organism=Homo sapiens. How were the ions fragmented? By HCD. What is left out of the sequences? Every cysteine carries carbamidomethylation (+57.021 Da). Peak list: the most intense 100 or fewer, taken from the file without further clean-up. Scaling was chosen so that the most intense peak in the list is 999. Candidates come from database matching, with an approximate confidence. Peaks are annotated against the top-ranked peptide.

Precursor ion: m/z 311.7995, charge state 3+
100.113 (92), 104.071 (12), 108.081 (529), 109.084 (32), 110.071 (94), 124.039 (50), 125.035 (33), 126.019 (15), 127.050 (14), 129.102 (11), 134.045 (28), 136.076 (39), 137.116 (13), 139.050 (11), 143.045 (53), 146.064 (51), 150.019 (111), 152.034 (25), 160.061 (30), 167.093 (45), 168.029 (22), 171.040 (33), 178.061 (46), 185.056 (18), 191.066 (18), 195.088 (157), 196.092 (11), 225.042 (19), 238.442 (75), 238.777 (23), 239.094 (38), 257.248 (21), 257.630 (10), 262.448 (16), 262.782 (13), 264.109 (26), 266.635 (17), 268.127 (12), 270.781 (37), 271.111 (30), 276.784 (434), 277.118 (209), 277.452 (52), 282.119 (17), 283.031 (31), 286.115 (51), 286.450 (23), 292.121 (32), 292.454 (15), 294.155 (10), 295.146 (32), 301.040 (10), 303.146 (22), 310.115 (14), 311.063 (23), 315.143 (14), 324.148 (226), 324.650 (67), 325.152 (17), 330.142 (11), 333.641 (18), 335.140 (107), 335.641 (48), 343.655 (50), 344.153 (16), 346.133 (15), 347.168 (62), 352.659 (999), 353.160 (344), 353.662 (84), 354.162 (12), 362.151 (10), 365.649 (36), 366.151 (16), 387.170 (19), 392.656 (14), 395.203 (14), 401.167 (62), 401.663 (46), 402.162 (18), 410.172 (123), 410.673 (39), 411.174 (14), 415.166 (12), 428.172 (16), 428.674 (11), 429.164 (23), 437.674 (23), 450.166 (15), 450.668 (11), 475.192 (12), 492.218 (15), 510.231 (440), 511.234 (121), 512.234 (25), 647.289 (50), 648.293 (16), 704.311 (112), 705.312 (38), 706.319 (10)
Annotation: 110.07 imm. H, 134.05 y1+, 136.08 imm. Y, 167.09 int. GH-CO, 191.07 y2+, 195.09 int. GH, 196.09 int. GH M+1, 310.12 int. DGH, 315.14 y5-H2O++, 324.15 y5++, 324.65 y5++ M+1, 325.15 y5++ M+2, 330.14 y3-NH3+, 343.66 y6-H2O++, 344.15 y6-H2O++ M+1, 347.17 y3+, 352.66 y6++, 353.16 y6++ M+1, 353.66 y6++ M+2, 354.16 y6++ M+3, 401.17 y7-H2O++, 401.66 y7-NH3++, 402.16 y7-NH3++ M+1, 410.17 y7++, 410.67 y7++ M+1, 411.17 y7++ M+2, 492.22 y4-H2O+, 510.23 y4+, 511.23 y4+ M+1, 512.23 y4+ M+2, 647.29 y5+, 648.29 y5+ M+1, 704.31 y6+, 705.31 y6+ M+1, 706.32 y6+ M+2
Candidate sequences:
1) NDGHYRGD (confidence 99%)
Molecular formula: C37H52N14O15 | Precursor error: +3.2 ppm | Matched intensity: 54% | Source protein: Transgelin (TAGLN, Q01995) | Protein's organism: Homo sapiens | Precursor neutral mass: 932.377 Da | Order not fixed by the main ion series: none